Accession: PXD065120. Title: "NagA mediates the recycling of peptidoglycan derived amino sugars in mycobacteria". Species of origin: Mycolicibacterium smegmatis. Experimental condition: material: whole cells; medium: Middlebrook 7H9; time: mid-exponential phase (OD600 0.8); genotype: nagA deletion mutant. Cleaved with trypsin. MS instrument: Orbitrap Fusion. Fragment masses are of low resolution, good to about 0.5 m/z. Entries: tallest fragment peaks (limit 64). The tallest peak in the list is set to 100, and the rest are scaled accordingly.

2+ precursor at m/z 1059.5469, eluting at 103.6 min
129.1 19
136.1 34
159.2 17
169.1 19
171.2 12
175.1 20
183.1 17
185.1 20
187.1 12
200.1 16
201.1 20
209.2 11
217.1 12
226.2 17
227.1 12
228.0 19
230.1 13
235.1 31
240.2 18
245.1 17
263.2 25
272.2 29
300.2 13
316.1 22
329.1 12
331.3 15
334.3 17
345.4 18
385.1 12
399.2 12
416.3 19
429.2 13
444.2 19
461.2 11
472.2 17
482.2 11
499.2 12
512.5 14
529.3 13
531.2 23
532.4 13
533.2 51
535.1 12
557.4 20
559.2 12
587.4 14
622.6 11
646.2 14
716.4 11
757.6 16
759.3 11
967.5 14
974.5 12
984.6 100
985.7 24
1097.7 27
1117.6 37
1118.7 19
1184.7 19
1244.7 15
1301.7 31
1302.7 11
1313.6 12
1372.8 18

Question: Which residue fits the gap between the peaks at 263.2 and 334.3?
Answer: Difference 71.1, in line with alanine (A) (residue mass 71.0).

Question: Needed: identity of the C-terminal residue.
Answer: Arginine, symbol R.

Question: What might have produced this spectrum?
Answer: VYAEDPAAGFLPTGGDVLGLR
Confidence in the match: very high, 99%
Next best: none

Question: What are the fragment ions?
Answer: y1 at 175.1, y5 at 557.4, y10 at 984.6, y11 at 1097.7, y12 at 1244.7, y13 at 1301.7, y14 at 1372.8, b2 at 263.2, b3 at 334.3, y10-NH3 at 967.5, b2-H2O at 245.1, b3-H2O at 316.1, a2 at 235.1, Y immonium at 136.1, y10 iso1 at 985.7, y13 iso1 at 1302.7

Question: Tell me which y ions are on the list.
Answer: y1, y5, y10, y11, y12, y13 and y14.

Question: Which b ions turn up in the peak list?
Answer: b2 and b3.

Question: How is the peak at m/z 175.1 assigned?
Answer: The ion y1 accounts for m/z 175.1: the last residue (R), charge 1+.